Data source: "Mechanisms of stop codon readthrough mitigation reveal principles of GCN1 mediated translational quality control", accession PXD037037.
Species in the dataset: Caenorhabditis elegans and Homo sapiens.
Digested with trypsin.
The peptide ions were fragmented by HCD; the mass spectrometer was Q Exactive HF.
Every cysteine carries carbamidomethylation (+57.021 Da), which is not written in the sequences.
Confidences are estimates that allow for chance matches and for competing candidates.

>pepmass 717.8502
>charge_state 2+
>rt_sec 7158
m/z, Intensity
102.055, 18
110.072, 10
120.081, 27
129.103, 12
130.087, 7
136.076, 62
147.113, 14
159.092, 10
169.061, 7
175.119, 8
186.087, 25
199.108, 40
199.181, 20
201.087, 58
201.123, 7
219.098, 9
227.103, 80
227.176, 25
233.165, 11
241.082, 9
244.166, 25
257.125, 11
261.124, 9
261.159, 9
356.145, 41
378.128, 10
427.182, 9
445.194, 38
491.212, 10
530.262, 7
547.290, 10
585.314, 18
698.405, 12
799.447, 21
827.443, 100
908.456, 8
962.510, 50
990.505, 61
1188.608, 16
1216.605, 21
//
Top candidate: RIWELEYPEEA (very high, 99%)
Share of listed intensity explained: 71% | Cleavages seen: 5 of 10 | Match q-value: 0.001 | From protein: Protein unc-87 (unc-87, P37806) | Protein positions: 548-558 | Protein's organism: Caenorhabditis elegans | Residues the ladder does not order: R1-E4, P8-E9, E10-A11
Fragment ions:
ion	m/z
y2	219.10
y4	445.19
b4	585.31
b5	698.41
b6	827.44
b7	990.51
b9	1216.61
y2-H2O	201.09
y4-H2O	427.18
a6	799.45
a7	962.51
a9	1188.61
internal-PE-CO	199.11
internal-PE	227.10
internal-YP	261.12
internal-PEE	356.15
E immonium	102.06
Y immonium	136.08
W immonium	159.09